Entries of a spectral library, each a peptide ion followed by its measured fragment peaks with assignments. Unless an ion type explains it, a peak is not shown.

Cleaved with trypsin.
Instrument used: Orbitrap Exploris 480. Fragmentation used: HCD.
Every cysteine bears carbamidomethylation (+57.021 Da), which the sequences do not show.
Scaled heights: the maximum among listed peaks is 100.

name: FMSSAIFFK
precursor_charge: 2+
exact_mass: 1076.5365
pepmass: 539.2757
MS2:
(120.081, 100) [immonium F]
(129.102, 19) [y1-H2O+]
(147.113, 18) [y1+]
(228.098, 9) [internal-SSA-H2O]
(246.108, 10) [internal-SSA]
(251.121, 78) [a2+]
(272.159, 5) [internal-SAI]
(279.116, 8) [b2+]
(294.181, 14) [y2+]
(359.192, 12) [internal-SSAI]
(441.249, 28) [y3+]
(554.333, 5) [y4+]
(712.401, 6) [y6+]
(799.434, 49) [y7+]
(930.472, 14) [y8+]
$$$$
Posterior probability: 99%

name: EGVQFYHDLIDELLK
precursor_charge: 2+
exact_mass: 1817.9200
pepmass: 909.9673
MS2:
(110.071, 28) [immonium H]
(120.081, 37) [immonium F]
(129.102, 56) [y1-H2O+]
(130.086, 48) [y1-NH3+]
(136.075, 35) [immonium Y]
(147.113, 100) [y1+]
(187.072, 26) [b2+]
(228.134, 23) [internal-VQ]
(245.076, 32) [internal-DE]
(260.197, 55) [y2+]
(268.129, 24) [b3-H2O+]
(285.155, 28) [internal-GVQ]
(286.138, 27) [b3+]
(373.280, 29) [y3+]
(396.188, 28) [b4-H2O+]
(414.198, 22) [b4+]
(502.324, 27) [y4+]
(617.351, 29) [y5+]
(659.306, 27) [b11++]
(758.893, 21) [y12-NH3++]
(767.408, 19) [y12++]
(861.394, 20) [b7+]
(900.959, 47) [p-H2O++]
(901.458, 70) [p-NH3++]
(958.540, 23) [y8+]
(1089.499, 40) [b9+]
(1095.598, 87) [y9+]
(1258.670, 39) [y10+]
(1405.733, 50) [y11+]
(1446.653, 60) [b12+]
(1559.721, 32) [b13+]
$$$$
Posterior probability: 99%